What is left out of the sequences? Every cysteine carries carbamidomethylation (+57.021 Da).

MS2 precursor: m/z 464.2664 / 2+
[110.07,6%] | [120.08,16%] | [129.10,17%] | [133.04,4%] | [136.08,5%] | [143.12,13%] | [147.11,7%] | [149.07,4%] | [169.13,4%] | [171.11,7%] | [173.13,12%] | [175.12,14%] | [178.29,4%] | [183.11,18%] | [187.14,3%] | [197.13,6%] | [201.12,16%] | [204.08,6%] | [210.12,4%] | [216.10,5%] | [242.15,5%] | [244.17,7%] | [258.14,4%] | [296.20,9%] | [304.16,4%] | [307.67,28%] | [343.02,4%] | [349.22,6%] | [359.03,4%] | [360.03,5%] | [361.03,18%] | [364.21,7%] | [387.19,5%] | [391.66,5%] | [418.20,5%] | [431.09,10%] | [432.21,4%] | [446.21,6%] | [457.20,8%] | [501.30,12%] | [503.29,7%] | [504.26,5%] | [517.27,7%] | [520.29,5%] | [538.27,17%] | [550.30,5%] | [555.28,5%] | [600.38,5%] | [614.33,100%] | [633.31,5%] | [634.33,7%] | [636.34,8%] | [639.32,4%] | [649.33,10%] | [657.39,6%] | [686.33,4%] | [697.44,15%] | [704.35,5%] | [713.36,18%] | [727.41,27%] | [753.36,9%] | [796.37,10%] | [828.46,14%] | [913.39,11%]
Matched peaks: y1 (175.12) | y2 (304.16) | y3 (418.20) | y4 (517.27) | y5 (614.33) | y5(2+) (307.67) | y6 (727.41) | y6(2+) (364.21) | y7 (828.46) | b2 (201.12) | b2-18 (183.11) | b3-18 (296.20) | a2 (173.13) | internal PV-28 (169.13) | internal PV (197.13)
Candidate: VTLPVNER - 0.99
Mods: none; Chemical formula: C40H70N12O13; Monoisotopic mass: 926.5185 Da; Error: -0.3 ppm; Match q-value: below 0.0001; Protein: WD repeat and FYVE domain-containing protein 3 (WDFY3, Q8IZQ1); Position in protein: 2221-2228; Species: Homo sapiens

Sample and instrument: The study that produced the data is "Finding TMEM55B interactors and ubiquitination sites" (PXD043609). Organism: Homo sapiens. Recorded for this sample: strain: U2OS; material: cells; genotype: overexpression of TMEM55B-GFP; extract: GFP immunoprecipitation, gel bands. Proteolysis was carried out with trypsin. Setup: Orbitrap Fusion Lumos, HCD.